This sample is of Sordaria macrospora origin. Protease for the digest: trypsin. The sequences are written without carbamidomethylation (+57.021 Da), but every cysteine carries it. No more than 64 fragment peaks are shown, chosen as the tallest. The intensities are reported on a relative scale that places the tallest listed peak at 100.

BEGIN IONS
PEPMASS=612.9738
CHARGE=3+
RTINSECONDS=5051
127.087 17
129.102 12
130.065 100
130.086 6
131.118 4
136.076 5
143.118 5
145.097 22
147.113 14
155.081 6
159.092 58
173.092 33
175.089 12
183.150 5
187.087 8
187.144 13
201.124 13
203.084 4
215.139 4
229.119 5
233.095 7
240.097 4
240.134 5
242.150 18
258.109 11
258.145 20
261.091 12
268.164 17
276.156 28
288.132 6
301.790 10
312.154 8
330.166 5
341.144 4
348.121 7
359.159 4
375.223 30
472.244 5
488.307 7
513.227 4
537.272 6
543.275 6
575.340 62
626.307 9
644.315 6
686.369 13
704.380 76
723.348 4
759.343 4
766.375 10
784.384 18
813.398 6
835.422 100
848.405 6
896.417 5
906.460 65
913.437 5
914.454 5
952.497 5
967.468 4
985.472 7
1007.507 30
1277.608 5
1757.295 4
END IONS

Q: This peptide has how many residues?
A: Its length is 16 residues.

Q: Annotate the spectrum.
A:
mz,ion
129.102,y1-H2O
130.086,y1-NH3
145.097,a2
147.113,y1
155.081,b2-H2O
159.092,Imm-W
173.092,b2
175.089,internal AM-CO
187.144,internal TI-CO
201.124,internal SL
203.084,internal AM
215.139,internal TI
229.119,internal VE
233.095,internal ME-CO
240.097,internal QE-H2O
242.150,internal IQ
258.109,internal QE
258.145,y2-H2O
261.091,internal ME
268.164,b3-H2O
276.156,y2
288.132,internal TW
312.154,internal ESL-H2O
330.166,internal ESL
348.121,internal MES
375.223,y3
488.307,y4
543.275,b5
575.340,y5
686.369,y6-H2O
704.380,y6
835.422,y7
906.460,y8
913.437,b8-H2O
1007.507,y9
1277.608,y11-NH3

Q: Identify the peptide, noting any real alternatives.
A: ATIQETWTAMESLVEK (very strong)